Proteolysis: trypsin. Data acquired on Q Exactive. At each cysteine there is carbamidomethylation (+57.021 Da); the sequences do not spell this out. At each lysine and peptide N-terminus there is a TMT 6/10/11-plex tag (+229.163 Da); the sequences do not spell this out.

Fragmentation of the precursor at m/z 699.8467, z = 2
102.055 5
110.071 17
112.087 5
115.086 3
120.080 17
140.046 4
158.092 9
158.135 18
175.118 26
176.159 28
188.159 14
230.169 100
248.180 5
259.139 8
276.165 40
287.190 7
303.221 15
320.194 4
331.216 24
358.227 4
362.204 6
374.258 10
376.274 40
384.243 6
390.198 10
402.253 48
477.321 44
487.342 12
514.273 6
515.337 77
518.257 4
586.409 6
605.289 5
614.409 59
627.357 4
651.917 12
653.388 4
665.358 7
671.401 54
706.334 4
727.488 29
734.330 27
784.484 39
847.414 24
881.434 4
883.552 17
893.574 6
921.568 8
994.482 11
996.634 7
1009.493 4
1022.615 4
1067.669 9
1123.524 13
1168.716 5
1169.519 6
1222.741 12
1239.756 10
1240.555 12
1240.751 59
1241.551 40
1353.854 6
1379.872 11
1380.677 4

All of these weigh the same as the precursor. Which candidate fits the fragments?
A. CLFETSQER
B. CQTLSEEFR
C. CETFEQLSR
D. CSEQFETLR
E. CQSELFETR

E, sequence CQSELFETR.

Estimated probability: 99%
Ion assignments:
175.118 y(1)
276.165 y(2)
665.358 y(5)
881.434 y(7)
1009.493 y(8)
390.198 b(1)
518.257 b(2)
605.289 b(3)
734.330 b(4)
847.414 b(5)
994.482 b(6)
1123.524 b(7)
158.092 y(1)-NH3
259.139 y(2)-NH3
362.204 a(1)
706.334 a(4)
102.055 E immonium
112.087 R-NH3 immonium
120.080 F immonium
230.169 whole tag